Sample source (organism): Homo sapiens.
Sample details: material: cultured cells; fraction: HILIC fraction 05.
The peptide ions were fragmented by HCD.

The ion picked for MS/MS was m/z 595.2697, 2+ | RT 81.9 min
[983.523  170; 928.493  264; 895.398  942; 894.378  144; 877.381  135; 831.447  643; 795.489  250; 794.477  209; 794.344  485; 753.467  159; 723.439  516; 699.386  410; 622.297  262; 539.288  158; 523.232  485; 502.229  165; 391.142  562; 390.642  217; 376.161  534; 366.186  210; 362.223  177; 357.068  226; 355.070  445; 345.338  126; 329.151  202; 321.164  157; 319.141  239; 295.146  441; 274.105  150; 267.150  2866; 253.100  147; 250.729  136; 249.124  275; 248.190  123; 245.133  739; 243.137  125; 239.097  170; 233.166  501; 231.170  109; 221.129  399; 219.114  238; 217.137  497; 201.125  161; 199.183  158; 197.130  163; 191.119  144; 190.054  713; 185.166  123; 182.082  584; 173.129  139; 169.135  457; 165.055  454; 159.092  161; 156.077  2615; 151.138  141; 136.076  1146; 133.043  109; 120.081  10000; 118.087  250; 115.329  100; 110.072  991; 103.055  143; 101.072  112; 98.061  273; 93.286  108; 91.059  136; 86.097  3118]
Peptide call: FFTGDVFGYH - 0.99
Modified residues: none
Calculated mass: 1188.5240 Da
Taxon: Homo sapiens
Precursor neutral mass: 1188.525 Da
Order not shown by the fragments: G4-D5
Peak identities:
mz,ion
156.077,y1
319.141,y2
376.161,y3
523.232,y4
622.297,y5
794.344,y7
895.398,y8
295.146,b2
877.381,y8-H2O
267.150,a2
221.129,FT-CO internal
249.124,FT internal
274.105,TGD internal
110.072,immonium H
120.081,immonium F
136.076,immonium Y